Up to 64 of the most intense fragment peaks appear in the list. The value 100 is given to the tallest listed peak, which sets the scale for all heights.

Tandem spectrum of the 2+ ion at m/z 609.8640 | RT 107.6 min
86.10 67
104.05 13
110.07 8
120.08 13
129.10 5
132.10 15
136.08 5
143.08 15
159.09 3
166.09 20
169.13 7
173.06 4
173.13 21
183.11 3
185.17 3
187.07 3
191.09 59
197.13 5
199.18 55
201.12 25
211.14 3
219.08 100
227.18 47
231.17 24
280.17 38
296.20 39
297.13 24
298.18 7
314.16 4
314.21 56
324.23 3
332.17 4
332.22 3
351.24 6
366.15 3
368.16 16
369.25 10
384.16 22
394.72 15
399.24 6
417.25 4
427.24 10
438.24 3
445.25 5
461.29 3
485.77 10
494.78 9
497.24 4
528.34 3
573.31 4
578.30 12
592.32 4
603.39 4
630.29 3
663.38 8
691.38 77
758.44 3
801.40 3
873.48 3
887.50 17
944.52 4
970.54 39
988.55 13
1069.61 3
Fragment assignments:
132.10 → y1 +I
231.17 → y2 +V
332.22 → y3 +T
528.34 → y5 +PV
368.16 → b3 +TEH
578.30 → b5 +PL
691.38 → b6 +L
394.72 → b7^2 +P
887.50 → b8 +V
988.55 → b9 +T
494.78 → b9^2
314.21 → y3-H2O
970.54 → b9-H2O
485.77 → b9-H2O^2
1069.61 → b10-H2O
663.38 → a6
280.17 → int. PVT-H2O
298.18 → int. PVT
324.23 → int. PLL
461.29 → int. HPLL
86.10 → immonium L/I
110.07 → immonium H
Proposed sequence: TEHPLLPVTVI (99%)
Modifications: none | Monoisotopic mass: 1217.7020 Da | Intensity explained: 44% | Bond coverage: 7 of 10 | Protein: Gelsolin-like domain-containing protein (NEMVEDRAFT_v1g243391, A7S7K4) | Position in protein: 343-353 | Taxon: Nematostella vectensis | Neutral mass: 1217.713 Da | Termini: one end was not made by the enzyme | Order taken from the database: T1-H3, P4-L5

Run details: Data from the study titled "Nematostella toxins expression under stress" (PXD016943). Species sampled: Nematostella vectensis. The study asks how abiotic stress affects venom (toxin) production in the sea anemone Nematostella vectensis from populations along a latitudinal cline. For proteomics, female polyps from a Massachusetts and a North Carolina population were exposed to a combined stress (heat, salinity, UV) or kept at control conditions, and their proteomes were compared by label-free quantification, with control and stress samples run in pairs and technical triplicates. Experimental condition: material: whole polyps (3 females pooled); strain: North Carolina population; treatment: control (20 °C, normal conditions). Digestion: trypsin. Precursors were fragmented using HCD; instrument: Q Exactive.